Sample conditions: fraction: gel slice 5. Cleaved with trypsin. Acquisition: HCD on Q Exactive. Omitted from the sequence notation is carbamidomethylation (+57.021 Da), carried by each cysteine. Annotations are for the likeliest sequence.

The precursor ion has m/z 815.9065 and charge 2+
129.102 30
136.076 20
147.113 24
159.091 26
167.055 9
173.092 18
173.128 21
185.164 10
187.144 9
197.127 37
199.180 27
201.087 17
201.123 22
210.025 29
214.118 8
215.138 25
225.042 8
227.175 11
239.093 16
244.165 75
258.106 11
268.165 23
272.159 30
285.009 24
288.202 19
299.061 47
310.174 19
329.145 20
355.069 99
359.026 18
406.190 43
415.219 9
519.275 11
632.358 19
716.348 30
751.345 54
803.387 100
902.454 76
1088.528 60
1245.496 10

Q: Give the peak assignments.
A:
147.11,y(1)+
244.17,y(2)+
716.35,y(7)+
803.39,y(8)+
902.45,y(9)+
1088.53,y(10)+
215.14,b(2)+
415.22,b(4)+
129.10,y(1)-H2O+
197.13,b(2)-H2O+
268.17,b(3)-H2O+
187.14,a(2)+
173.09,internal TA
201.09,internal AE
258.11,internal EQ
329.15,internal AEQ
159.09,imm. W

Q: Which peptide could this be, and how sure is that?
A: LTAEQWVSGTNAEPK
Confidence in the match: confident

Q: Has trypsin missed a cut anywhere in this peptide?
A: None present.

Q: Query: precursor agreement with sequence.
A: That is an error of -0.9 ppm, since the calculated m/z is 815.9072.

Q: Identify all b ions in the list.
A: b2 and b4.

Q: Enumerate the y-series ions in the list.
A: y1, y2, y7, y8, y9 and y10.